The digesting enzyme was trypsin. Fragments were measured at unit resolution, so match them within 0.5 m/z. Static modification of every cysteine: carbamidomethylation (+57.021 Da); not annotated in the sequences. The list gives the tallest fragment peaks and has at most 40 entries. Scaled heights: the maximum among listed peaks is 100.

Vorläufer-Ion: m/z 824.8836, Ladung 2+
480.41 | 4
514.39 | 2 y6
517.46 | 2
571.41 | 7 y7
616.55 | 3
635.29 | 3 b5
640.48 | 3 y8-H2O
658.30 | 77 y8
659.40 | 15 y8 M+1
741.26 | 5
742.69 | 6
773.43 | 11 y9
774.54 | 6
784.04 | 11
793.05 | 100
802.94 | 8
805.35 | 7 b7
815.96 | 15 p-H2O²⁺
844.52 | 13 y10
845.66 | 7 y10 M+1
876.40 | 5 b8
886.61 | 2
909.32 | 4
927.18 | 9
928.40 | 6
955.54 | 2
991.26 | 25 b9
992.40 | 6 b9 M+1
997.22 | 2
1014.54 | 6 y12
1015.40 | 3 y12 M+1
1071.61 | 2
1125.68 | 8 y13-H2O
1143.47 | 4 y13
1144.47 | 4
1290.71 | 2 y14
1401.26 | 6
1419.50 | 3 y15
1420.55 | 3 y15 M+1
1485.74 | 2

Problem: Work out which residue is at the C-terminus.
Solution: Residue: arginine (R).

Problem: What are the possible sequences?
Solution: TKEM[Oxidation]EGLADSGPGGAGR [99%]

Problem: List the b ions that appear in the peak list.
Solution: b5, b7, b8 and b9.

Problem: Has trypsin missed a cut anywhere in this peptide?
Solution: 1, C-terminal to K2.

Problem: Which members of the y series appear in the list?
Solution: y6, y7, y8, y9, y10, y12, y13, y14 and y15.